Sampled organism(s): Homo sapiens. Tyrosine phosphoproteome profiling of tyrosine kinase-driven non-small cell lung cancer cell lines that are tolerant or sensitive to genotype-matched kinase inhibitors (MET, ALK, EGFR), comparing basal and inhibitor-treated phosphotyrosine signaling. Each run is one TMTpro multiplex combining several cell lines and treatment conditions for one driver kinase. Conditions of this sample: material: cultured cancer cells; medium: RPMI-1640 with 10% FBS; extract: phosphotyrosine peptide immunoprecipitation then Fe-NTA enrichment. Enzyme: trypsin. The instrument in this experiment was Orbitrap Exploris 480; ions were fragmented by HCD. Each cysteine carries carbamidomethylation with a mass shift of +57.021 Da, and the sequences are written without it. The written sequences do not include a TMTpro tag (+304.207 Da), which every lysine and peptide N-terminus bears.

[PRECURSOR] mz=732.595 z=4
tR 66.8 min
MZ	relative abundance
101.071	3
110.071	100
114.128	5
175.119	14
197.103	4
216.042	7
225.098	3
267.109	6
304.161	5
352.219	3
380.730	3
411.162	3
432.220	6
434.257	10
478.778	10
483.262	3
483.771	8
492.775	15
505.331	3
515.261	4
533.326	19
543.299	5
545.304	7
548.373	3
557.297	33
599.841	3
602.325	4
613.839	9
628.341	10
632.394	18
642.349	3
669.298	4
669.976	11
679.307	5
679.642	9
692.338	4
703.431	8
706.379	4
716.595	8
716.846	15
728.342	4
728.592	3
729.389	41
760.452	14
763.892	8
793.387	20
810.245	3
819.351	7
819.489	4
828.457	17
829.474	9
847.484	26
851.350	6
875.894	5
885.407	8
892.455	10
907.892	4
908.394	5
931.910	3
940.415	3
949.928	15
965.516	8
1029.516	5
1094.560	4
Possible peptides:
- EVVAGSHELGQDY(ph)EHVTM(ox)LQER: 99%
Theoretical neutral mass: 2926.3493 Da
Source protein: Spectrin beta chain, non-erythrocytic 1 (SPTBN1, Q01082)
Residues whose order the peaks leave open: none
Labelled peaks:
imm(H) 110.071
y6-CH4SO 729.389
b8^2 557.297
b6 847.484
y6 793.387
b2 533.326
b3 632.394
y7-CH4SO 828.457
parent-CH4SO^4 iso1 716.846
b14^2 949.928
b7^2 492.775
y1 175.119
b5 760.452
y5-CH4SO 628.341
y7 892.455
b1 434.257
b15^3 iso1 679.642
b6-H2O 829.474
b9^2 613.839
y8-CH4SO 965.516
b13^2 885.407
b7-H2O^2 483.771
b4 703.431
parent-CH4SO^4 716.595
b12^2 763.892
imm(Y(ph)) 216.042
y4 545.304
y13-CH4SO^2 819.351
y13^2 851.350
y3 432.220
internal-HE 267.109
y14-CH4SO^2 875.894
y14^2 iso1 908.394
b15^3 679.307
y2 304.161
y8 1029.516
parent-NH3^4 728.342
a6 819.489
y14^2 907.892
y9-CH4SO 1094.560
b11^2 706.379
y5 692.338
internal-SH-CO 197.103
y8^2 515.261
b10^2 642.349
parent-NH3^4 iso1 728.592
imm(Q) 101.071
internal-GSHE 411.162
y8-CH4SO^2 483.262
a2 505.331
internal-SH 225.098